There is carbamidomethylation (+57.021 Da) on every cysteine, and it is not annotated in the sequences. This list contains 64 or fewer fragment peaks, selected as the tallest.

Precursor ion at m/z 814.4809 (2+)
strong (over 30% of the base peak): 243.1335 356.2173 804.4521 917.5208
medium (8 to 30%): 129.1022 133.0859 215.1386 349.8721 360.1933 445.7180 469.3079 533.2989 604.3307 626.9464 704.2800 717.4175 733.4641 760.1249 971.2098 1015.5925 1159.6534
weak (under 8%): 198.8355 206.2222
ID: IELLELLSLAGSIEK - 0.50; alternatively IELIELLSLAGSIEK - 0.50
The sequence fits with Ile and with Leu.
Peak annotations (first sequence): b2 = 243.13, b3 = 356.22, y9 = 917.52, y8 = 804.45, y11 = 1159.65, a2 = 215.14, y7 = 717.42, y1-H2O = 129.10, y5 = 533.30, y6 = 604.33, b4 = 469.31

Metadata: Conditions of this sample: organism: Helicobacter pylori. Cleavage enzyme: trypsin.